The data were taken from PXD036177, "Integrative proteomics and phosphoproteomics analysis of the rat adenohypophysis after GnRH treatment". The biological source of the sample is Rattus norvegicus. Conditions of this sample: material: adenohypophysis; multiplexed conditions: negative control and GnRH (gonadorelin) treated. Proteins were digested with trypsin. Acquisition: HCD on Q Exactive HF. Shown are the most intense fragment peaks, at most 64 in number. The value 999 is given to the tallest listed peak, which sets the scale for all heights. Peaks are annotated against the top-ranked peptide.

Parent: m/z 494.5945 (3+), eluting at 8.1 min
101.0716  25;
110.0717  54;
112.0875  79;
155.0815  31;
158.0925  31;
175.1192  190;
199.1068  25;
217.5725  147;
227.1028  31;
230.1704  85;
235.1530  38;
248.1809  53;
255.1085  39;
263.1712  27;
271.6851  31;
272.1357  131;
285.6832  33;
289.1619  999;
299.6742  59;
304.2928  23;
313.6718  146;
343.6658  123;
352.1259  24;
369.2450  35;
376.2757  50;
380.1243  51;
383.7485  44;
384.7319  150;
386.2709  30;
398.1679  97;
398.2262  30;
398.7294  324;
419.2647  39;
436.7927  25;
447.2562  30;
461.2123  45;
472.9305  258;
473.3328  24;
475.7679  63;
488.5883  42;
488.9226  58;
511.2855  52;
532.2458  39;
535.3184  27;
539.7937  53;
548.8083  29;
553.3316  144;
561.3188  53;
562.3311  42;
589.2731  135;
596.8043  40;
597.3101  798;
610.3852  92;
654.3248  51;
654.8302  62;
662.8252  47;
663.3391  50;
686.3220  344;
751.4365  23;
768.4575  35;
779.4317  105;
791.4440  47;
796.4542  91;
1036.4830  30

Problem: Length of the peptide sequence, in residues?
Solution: Its length is 12 residues.

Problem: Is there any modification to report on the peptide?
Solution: Yes, it bears a TMT 6/10/11-plex tag on the N-terminus.

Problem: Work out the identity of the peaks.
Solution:
y1 +R 175.1192
y2 +N 289.1619
y4 +GD 461.2123
y5 +A 532.2458
y6 +G 589.2731
y7 +P 686.3220
y7²⁺ 343.6658
b1 +(tmt)-R 386.2709
b3²⁺ +PS 285.6832
b5 +PE 796.4542
b5²⁺ 398.7294
b6²⁺ +P 447.2562
b7²⁺ +G 475.7679
b8²⁺ +A 511.2855
b9²⁺ +G 539.7937
b10²⁺ +D 597.3101
b11²⁺ +N 654.3248
y1-NH3 158.0925
y2-NH3 272.1357
b3-NH3 553.3316
b5-NH3 779.4317
a5 768.4575
precursor-H2O³⁺ 488.5883
precursor-NH3³⁺ 488.9226
internal PG 155.0815
internal PE-CO 199.1068
internal PE 227.1028
internal PGAGD 398.1679
imm(R-NH3) 112.0875
cleaved tag 230.1704
b11²⁺ iso1 654.8302

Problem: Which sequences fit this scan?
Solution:
  (tmt)-RPSPEPGAGDNR: very strong, 99%

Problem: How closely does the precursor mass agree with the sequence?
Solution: We calculate m/z 494.5935, so the error is +2.1 ppm.

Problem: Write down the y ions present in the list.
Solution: y1, y2, y4, y5, y6 and y7.

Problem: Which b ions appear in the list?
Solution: b1, b3, b5, b6, b7, b8, b9, b10 and b11.